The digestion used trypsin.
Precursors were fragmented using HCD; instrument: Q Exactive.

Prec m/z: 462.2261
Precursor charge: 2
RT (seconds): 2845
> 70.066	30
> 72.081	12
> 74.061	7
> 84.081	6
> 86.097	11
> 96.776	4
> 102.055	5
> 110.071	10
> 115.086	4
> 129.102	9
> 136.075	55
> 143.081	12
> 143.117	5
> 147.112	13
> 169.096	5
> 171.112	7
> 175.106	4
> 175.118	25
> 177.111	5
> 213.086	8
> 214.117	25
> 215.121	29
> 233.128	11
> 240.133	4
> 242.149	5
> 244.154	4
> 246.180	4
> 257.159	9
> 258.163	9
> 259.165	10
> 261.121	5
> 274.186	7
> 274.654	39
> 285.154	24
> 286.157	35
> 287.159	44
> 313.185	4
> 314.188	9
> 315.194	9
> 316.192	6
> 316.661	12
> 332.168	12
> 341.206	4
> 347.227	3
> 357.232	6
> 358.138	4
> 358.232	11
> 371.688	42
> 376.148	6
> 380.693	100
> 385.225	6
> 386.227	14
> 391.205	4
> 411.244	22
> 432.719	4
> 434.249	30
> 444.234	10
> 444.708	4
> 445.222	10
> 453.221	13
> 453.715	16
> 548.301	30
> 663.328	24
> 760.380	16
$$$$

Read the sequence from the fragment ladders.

The 2+ precursor at m/z 462.2261 corresponds to a neutral mass of 922.438 Da.

y series | from C-terminus | start H2O + H+ (19.018):
y1 175.118: +156.100 = R
y2 274.186: +99.068 = V
y3 411.244: +137.058 = H
y4 548.301: +137.057 = H
y5 663.328: +115.027 = D
y6 760.380: +97.052 = P
Intact peptide (MH+) less the final y ion: 163.06 = Y

b series | from N-terminus | start H+ (1.007):
b2 261.121: +260.114 = a gap that could be L/I + M(+15.99), or P + Y
b3 376.148: +115.027 = D

Calculated mass 922.441 Da; matched peptide YPDHHVR.

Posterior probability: 0.99
Ions assigned:
70.066	immonium P
72.081	immonium V
110.071	immonium H
136.075	immonium Y
175.118	y1+
213.086	int PD
233.128	a2+
257.159	y2-NH3+
261.121	b2+
274.186	y2+
274.654	y4++
332.168	y5++
358.138	b3-H2O+
371.688	y6-H2O++
376.148	b3+
380.693	y6++
411.244	y3+
453.221	precursor-H2O++
453.715	precursor-NH3++
548.301	y4+
663.328	y5+
760.380	y6+